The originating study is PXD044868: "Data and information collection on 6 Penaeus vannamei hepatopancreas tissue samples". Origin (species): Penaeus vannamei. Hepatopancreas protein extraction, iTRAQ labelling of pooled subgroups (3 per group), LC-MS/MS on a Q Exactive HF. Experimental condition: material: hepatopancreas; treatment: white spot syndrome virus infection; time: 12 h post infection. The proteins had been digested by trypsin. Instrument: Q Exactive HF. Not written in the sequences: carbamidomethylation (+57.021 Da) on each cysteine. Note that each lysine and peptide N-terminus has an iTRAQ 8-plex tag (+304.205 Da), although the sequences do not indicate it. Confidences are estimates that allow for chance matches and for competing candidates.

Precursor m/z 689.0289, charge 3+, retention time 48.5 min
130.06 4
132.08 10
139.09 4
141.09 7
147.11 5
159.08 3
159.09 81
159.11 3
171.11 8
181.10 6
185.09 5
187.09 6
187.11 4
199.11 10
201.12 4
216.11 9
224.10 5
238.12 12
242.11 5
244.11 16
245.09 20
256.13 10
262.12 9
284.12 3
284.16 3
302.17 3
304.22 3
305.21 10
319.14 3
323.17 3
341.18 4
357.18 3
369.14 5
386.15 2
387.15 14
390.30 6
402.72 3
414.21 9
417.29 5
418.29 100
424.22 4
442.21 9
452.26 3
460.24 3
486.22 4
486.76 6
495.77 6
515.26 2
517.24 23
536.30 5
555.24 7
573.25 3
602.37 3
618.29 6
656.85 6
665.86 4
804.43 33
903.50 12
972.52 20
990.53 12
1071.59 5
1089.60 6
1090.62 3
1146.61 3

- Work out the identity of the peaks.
  418.29 -> b1; 159.09 -> Imm-W; 804.43 -> b5; 517.24 -> y5; 972.52 -> b7-H2O; 244.11 -> y2-H2O; 387.15 -> int PSSD; 238.12 -> int PTG-H2O; 990.53 -> b7; 903.50 -> b6; 256.13 -> int PTG; 199.11 -> int TP; 262.12 -> y2; 171.11 -> int TP-CO; 390.30 -> a1; 618.29 -> y6; 1089.60 -> b8; 181.10 -> int TP-H2O; 1071.59 -> b8-H2O; 185.09 -> int PS; 187.11 -> int VS; 201.12 -> int TV; 486.22 -> int PSSDV; 319.14 -> y3; 1146.61 -> b9; 357.18 -> int TPTG; 302.17 -> int TTV; 602.37 -> b3; 284.16 -> int TTV-H2O; 573.25 -> int PSSDVS

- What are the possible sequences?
  LPSSDVSVGTTVTPTGWG
ID confidence: 99%
Other candidates: none in contention